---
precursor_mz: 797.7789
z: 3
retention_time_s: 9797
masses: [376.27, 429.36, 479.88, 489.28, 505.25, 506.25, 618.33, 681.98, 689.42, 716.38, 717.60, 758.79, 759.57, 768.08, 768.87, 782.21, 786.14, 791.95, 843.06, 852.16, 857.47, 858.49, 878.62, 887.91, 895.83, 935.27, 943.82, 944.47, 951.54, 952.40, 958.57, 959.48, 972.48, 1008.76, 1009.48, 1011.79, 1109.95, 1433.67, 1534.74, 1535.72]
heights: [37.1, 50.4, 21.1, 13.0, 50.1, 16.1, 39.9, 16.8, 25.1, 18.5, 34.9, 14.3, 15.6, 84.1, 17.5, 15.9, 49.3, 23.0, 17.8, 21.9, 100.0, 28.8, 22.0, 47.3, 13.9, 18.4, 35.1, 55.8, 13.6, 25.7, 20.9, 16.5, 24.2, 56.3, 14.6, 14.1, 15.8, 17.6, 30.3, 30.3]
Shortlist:
1. [+229.1629]-LLLFSDGNSQGATPAAIEK[+229.1629] isolated at M+1	0.85
2. [+229.1629]-SLLTGRTRM[+15.9949]TADGAPELK[+229.1629]	0.10
The fragments do not clearly separate these candidates.
Modifications: a TMT 6/10/11-plex tag on the N-terminus and a TMT 6/10/11-plex tag on K19 | Matched intensity: 37% | Backbone bonds with an ion: 7 of 18 | Order not shown by the fragments: L1-F4, S5-A12, P14-A15
Annotation, taking the likeliest candidate:
857.47  y_6
429.36  y_6(2+)
505.25  y_2
618.33  y_3
376.27  y_1
943.82  b_17(2+)
858.49  y_6+i
689.42  y_4
479.88  y_7(2+)
958.57  y_7
716.38  b_4
506.25  y_2+i

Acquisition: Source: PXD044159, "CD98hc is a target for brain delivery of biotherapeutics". The sample was sourced from Homo sapiens. Peptides were generated by digestion with trypsin. Instrument and fragmentation method: Orbitrap Fusion, CID. Fragment masses are of low resolution, good to about 0.5 m/z.